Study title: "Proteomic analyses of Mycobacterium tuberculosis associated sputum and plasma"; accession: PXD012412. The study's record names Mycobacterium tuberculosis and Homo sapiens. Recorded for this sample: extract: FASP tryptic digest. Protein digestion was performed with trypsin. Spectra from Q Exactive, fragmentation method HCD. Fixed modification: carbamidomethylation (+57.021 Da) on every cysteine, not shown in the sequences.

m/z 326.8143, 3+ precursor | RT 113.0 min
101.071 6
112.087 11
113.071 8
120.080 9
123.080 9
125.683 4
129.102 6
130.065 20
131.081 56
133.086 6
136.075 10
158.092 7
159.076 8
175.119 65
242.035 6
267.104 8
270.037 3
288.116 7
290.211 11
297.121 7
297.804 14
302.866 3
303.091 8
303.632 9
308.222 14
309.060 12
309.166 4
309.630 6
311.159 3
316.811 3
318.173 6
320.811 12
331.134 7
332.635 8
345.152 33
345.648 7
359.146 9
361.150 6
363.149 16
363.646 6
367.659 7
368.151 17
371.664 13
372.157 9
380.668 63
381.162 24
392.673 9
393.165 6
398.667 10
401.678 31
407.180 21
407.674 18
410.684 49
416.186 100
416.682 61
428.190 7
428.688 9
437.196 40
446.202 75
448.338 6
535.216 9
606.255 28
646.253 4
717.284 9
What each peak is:
y1+ 175.119
y5++ 297.121
y6++ 361.150
y7++ 410.684
y8++ 446.202
y8+++ 297.804
b2+ 159.076
y1-NH3+ 158.092
y5-H2O++ 288.116
y7-H2O++ 401.678
y8-H2O++ 437.196
a2+ 131.081
p-H2O+++ 320.811
imm Q 101.071
imm R-NH3 112.087
Proposed sequence: SAVQGPPER + a calcium ion in place of two protons (+37.947 Da) (site open) - 90%